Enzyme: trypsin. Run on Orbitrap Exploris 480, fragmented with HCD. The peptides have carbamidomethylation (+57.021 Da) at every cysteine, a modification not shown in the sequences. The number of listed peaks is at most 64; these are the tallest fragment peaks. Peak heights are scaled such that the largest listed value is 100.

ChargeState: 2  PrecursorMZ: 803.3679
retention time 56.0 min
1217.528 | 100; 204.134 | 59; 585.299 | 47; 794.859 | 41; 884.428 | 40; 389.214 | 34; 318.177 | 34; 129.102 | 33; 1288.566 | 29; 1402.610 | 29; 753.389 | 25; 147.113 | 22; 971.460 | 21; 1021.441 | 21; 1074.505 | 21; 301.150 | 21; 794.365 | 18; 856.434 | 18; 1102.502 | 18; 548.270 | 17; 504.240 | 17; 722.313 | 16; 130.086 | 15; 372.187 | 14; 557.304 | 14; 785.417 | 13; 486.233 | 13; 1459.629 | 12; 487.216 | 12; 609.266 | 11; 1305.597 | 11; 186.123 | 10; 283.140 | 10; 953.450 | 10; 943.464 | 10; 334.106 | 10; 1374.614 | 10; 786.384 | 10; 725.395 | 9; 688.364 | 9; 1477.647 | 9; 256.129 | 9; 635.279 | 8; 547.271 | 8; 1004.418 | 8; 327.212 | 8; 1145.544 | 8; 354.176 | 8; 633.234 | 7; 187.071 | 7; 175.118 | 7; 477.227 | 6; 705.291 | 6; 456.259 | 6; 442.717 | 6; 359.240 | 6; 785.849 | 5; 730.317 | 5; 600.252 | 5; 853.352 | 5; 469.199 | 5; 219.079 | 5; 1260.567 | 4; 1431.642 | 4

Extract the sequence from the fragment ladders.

The precursor, m/z 803.3679 with charge state 2+, has neutral mass 1604.721 Da.

The y-ion series, read from the C-terminus, with a start of 19.018 (water plus a proton):
y1 147.113: +128.095 = K
y2 204.134: +57.021 = G
y3 318.177: +114.043 = N
y4 389.214: +71.037 = A
y5 504.240: +115.026 = D
y6 635.279: +131.039 = M
y7 722.313: +87.034 = S
y8 853.352: +131.039 = M
y10 1021.441: +168.089 = a gap that fits A + P (order open)
Going from the last y ion to the whole peptide (MH+): 584.29 = a gap that this step does not resolve

Take a proton (1.007) as the start and read the b series from the N-terminus:
b? 327.212: +326.205 = a gap that this step does not resolve
b? 456.259: +129.047 = E
b? 585.299: +129.040 = E
b? 753.389: +168.090 = a gap that fits A + P (order open)
b? 884.428: +131.039 = M
b? 971.460: +87.032 = S
b? 1102.502: +131.042 = M
b? 1217.528: +115.026 = D
b? 1288.566: +71.038 = A
b? 1402.610: +114.044 = N
b? 1459.629: +57.019 = G
Step from the last b ion to MH+ less water: 128.09 = K

Reading, N- to C-terminus: [gap 326.205]EE[gap 168.090]MSMDANGK (unresolved stretches are given as masses).

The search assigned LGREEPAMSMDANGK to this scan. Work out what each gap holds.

LGR accounts for the 326.205 gap (calc. 326.207).
PA accounts for the 168.090 gap (calc. 168.090).
Peptide mass: 1604.729 Da (calculated).

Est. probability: 0.99
Peak annotations:
y(1) 147.113
y(2) 204.134
y(3) 318.177
y(4) 389.214
y(5) 504.240
y(6) 635.279
y(7) 722.313
y(8) 853.352
y(10) 1021.441
b(3) 327.212
b(4) 456.259
b(5) 585.299
b(7) 753.389
b(8) 884.428
b(8)++ 442.717
b(9) 971.460
b(9)++ 486.233
b(10) 1102.502
b(11) 1217.528
b(11)++ 609.266
b(12) 1288.566
b(13) 1402.610
b(14) 1459.629
b(14)++ 730.317
y(1)-H2O 129.102
y(1)-NH3 130.086
y(2)-H2O 186.123
y(3)-NH3 301.150
y(4)-NH3 372.187
y(5)-NH3 487.216
y(7)-NH3 705.291
y(10)-NH3 1004.418
b(9)-H2O 953.450
b(9)-H2O++ 477.227
a(5) 557.304
a(7) 725.395
a(8) 856.434
a(9) 943.464
a(10) 1074.505
a(12) 1260.567
a(13) 1374.614
a(14) 1431.642
precursor-H2O++ 794.365
precursor-NH3++ 794.859
int. DA 187.071
int. MS 219.079
int. SMD 334.106
int. PAMSMD 633.234